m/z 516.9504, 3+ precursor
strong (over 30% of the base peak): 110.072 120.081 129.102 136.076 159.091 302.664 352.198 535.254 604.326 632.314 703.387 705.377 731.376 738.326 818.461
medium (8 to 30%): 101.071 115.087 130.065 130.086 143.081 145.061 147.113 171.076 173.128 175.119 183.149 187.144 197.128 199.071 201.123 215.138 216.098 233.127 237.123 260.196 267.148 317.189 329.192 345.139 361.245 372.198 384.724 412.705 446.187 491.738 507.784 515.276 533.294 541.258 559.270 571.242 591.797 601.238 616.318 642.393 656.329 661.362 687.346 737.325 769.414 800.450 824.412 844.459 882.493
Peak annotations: {"147.11": "y1", "260.20": "y2", "361.25": "y3", "533.29": "y4", "267.15": "y4(2+)", "604.33": "y5", "302.66": "y5(2+)", "705.38": "y6", "818.46": "y7", "216.10": "b2", "372.20": "b3", "632.31": "b5", "731.38": "b6", "844.46": "b7", "129.10": "y1-18", "130.09": "y1-17", "515.28": "y4-18", "800.45": "y7-18", "199.07": "b2-17", "703.39": "a6", "187.14": "int LT-28", "197.13": "int LT-18", "215.14": "int LT", "345.14": "int TAD[Carbamidomethyl]", "446.19": "int TAD[Carbamidomethyl]T", "101.07": "imm(Q)", "136.08": "imm(Y)"}
Proposed peptide: SQRPYVLTAD[Carbamidomethyl]TLK - 90%
Modifications: carbamidomethylation on D10; Monoisotopic mass: 1547.8308 Da; Bond coverage: 10 of 12; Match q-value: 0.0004; Source protein: Collagen alpha-3(VI) chain (Col6a3, E9PWQ3); Location: 1916-1928; Observed mass: 1547.829 Da

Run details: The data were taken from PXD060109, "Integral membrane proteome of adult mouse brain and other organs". Taxon: Mus musculus. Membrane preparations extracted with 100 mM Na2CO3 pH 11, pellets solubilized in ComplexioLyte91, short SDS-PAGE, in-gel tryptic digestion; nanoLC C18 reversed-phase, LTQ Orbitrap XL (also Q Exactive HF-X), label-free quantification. Sample conditions: genotype: wild type; material: bladder; extract: integral membrane fraction (carbonate-extracted); time: adult. The proteins underwent trypsin digestion.